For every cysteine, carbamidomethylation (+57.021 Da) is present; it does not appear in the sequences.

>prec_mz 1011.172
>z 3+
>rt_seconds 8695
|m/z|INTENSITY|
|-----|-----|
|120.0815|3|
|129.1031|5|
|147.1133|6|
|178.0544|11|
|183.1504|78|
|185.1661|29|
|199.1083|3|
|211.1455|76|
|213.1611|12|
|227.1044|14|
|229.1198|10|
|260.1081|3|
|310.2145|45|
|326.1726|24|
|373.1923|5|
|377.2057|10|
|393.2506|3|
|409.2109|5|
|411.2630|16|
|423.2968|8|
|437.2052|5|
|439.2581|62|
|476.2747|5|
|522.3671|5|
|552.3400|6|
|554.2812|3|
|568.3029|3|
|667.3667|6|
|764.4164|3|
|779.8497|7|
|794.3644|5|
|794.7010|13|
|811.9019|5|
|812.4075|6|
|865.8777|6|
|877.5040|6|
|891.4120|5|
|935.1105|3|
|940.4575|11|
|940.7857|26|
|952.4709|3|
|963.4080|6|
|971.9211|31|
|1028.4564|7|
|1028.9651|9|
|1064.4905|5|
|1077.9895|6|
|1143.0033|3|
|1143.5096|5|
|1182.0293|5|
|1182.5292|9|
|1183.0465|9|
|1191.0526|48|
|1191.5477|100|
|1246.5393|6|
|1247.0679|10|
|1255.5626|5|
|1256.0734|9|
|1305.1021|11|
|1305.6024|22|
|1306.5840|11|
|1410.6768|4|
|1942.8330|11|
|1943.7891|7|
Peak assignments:
m/z 147.1133: y1
m/z 377.2057: y3
m/z 476.2747: y4
m/z 1064.4905: y8
m/z 779.8497: y12++
m/z 865.8777: y14++
m/z 1942.8330: y16
m/z 971.9211: y16++
m/z 1028.4564: y17++
m/z 1077.9895: y18++
m/z 1191.0526: y20++
m/z 1255.5626: y21++
m/z 1305.1021: y22++
m/z 213.1611: b2
m/z 310.2145: b3
m/z 423.2968: b4
m/z 522.3671: b5
m/z 877.5040: b8
m/z 129.1031: y1-H2O
m/z 963.4080: y16-NH3++
m/z 1182.0293: y20-H2O++
m/z 1182.5292: y20-NH3++
m/z 1246.5393: y21-H2O++
m/z 1247.0679: y21-NH3++
m/z 185.1661: a2
m/z 326.1726: int. VEP
m/z 439.2581: int. PIVE
m/z 1028.9651: y17++ iso1
m/z 1191.5477: y20++ iso1
m/z 1256.0734: y21++ iso1
m/z 1305.6024: y22++ iso1
Putative IDs:
1. LVPIVEPEVIPDGDHDLEHCQYVTEK, 99%
Formula: C134H207N33O45S
Cleavages seen: 14 of 25
Protein: Fructose-bisphosphate aldolase B (ALDOB, P05062)
Position in protein: 183-208
Stretches of unproven order: L1-V2, P7-E8, P11-D12, G13-D14, H15-E18, H19-Y22, T24-E25

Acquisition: The specimen is from Homo sapiens. Sample details: method: Q Exactive, LC-MS/MS. The experiment used HCD for fragmentation.